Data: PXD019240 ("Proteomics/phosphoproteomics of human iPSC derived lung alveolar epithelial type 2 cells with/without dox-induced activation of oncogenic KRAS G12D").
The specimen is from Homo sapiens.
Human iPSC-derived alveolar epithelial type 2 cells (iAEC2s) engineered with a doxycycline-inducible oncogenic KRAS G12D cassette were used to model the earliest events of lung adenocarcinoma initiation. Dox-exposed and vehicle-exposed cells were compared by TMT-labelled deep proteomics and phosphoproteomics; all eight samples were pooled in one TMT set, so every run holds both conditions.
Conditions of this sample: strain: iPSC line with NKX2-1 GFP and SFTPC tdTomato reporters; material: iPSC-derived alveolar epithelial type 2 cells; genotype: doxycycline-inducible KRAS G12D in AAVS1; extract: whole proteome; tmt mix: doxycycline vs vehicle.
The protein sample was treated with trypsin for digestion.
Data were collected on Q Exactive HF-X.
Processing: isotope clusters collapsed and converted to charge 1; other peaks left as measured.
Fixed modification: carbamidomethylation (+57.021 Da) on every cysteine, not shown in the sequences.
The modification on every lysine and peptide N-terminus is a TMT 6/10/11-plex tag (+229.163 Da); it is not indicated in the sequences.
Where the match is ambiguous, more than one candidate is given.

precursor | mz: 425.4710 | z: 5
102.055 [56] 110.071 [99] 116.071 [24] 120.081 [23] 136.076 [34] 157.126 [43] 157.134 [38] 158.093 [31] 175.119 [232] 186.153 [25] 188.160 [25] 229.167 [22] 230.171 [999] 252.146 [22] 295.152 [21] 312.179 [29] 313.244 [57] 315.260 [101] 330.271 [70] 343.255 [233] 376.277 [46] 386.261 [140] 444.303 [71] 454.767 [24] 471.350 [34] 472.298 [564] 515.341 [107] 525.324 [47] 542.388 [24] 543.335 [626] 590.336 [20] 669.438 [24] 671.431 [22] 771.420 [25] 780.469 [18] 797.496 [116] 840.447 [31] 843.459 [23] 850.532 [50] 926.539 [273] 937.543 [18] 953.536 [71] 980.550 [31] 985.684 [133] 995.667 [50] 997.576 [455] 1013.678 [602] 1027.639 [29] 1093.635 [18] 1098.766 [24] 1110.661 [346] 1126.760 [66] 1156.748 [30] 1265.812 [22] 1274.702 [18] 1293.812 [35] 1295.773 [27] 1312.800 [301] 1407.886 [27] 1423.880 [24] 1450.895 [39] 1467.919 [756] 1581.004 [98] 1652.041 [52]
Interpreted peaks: 175.12 (y1), 312.18 (y2), 669.44 (y3), 797.50 (y4), 926.54 (y5), 997.58 (y6), 1110.66 (y7), 1467.92 (y8), 1581.00 (y9), 1652.04 (y10), 343.26 (b1), 472.30 (b2), 543.34 (b3), 1013.68 (b5), 1126.76 (b6), 158.09 (y1-17), 295.15 (y2-17), 780.47 (y4-17), 454.77 (y5-18(2+)), 980.55 (y6-17), 1093.64 (y7-17), 1450.90 (y8-17), 525.32 (b3-18), 995.67 (b5-18), 315.26 (a1), 444.30 (a2), 515.34 (a3), 985.68 (a5), 1098.77 (a6), 471.35 (internal-IK), 542.39 (internal-AIK), 671.43 (internal-EAIK), 102.06 (imm E), 110.07 (imm H), 230.17 (intact tag)
Peptide call: IEAIKLAEQKHR (prob. 0.99)
Elemental formula: C87[13C]12H170N23[15N]3O24
Calculated monoisotopic mass: 2122.3195 Da
Precursor mass error: -0.4 ppm
Intensity explained: 83%
Cleavages seen: 11 of 11
Protein: Ribosome biogenesis protein SLX9 homolog (SLX9, Q9NSI2)
Species: Homo sapiens
Neutral mass: 2122.319 Da